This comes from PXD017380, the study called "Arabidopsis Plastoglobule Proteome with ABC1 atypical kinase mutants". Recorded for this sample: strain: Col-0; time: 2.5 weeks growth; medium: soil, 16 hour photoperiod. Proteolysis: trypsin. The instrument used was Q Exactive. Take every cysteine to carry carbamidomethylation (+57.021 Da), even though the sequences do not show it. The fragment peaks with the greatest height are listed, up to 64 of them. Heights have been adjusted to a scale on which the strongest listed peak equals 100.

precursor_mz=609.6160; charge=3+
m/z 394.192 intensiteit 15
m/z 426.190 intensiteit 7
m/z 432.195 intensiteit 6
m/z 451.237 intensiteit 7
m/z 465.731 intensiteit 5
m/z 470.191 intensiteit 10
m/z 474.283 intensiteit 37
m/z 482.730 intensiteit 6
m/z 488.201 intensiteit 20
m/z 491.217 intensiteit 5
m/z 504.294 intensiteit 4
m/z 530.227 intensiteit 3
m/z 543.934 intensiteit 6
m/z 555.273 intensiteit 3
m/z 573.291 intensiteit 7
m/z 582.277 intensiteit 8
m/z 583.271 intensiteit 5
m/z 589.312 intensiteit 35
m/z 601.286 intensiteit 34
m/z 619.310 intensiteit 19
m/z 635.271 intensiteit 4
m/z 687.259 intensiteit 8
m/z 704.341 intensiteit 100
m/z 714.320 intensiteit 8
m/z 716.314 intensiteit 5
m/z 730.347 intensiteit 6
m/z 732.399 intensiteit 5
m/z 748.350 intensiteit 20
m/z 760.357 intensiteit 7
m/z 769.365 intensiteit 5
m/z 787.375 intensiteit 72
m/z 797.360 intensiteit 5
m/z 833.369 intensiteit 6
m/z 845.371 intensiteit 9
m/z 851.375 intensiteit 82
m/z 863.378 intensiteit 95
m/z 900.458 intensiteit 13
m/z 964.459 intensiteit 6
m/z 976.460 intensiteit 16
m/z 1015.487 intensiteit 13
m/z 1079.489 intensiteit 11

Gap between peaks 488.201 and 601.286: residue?
Observed 113.085, residue mass 113.084, matched to leucine or isoleucine (L/I).

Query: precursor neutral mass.
It comes to 1825.826 Da, via (m/z − 1.00728) × 3.

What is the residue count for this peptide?
Residue count: 14.

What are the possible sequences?
DEKDLFDIM(ox)DDWLR
P(correct): 0.99

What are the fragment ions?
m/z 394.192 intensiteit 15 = y6-64^2+
m/z 426.190 intensiteit 7 = y6^2+
m/z 432.195 intensiteit 6 = b7^2+
m/z 451.237 intensiteit 7 = n/a
m/z 465.731 intensiteit 5 = n/a
m/z 470.191 intensiteit 10 = b4-18
m/z 474.283 intensiteit 37 = y3
m/z 482.730 intensiteit 6 = y7^2+
m/z 488.201 intensiteit 20 = b4
m/z 491.217 intensiteit 5 = internal-DLFD
m/z 504.294 intensiteit 4 = n/a
m/z 530.227 intensiteit 3 = internal-DDWL
m/z 543.934 intensiteit 6 = n/a
m/z 555.273 intensiteit 3 = n/a
m/z 573.291 intensiteit 7 = a5
m/z 582.277 intensiteit 8 = n/a
m/z 583.271 intensiteit 5 = b5-18
m/z 589.312 intensiteit 35 = y4
m/z 601.286 intensiteit 34 = b5
m/z 619.310 intensiteit 19 = n/a
m/z 635.271 intensiteit 4 = n/a
m/z 687.259 intensiteit 8 = n/a
m/z 704.341 intensiteit 100 = y5
m/z 714.320 intensiteit 8 = n/a
m/z 716.314 intensiteit 5 = n/a
m/z 730.347 intensiteit 6 = b6-18
m/z 732.399 intensiteit 5 = n/a
m/z 748.350 intensiteit 20 = b6
m/z 760.357 intensiteit 7 = n/a
m/z 769.365 intensiteit 5 = n/a
m/z 787.375 intensiteit 72 = y6-64
m/z 797.360 intensiteit 5 = n/a
m/z 833.369 intensiteit 6 = y6-18
m/z 845.371 intensiteit 9 = b7-18
m/z 851.375 intensiteit 82 = y6
m/z 863.378 intensiteit 95 = b7
m/z 900.458 intensiteit 13 = y7-64
m/z 964.459 intensiteit 6 = y7
m/z 976.460 intensiteit 16 = b8
m/z 1015.487 intensiteit 13 = y8-64
m/z 1079.489 intensiteit 11 = y8

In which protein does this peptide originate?
Photosystem II D2 protein (psbD, P56761), residues 11 to 24.

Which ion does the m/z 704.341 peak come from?
Ion y5 is the peak at m/z 704.341: the last 5 residues (DDWLR), charge 1+.

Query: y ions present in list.
y3, y4, y5, y6, y7 and y8.

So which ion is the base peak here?
Ion y5 is the peak at m/z 704.341: the last 5 residues (DDWLR), charge 1+.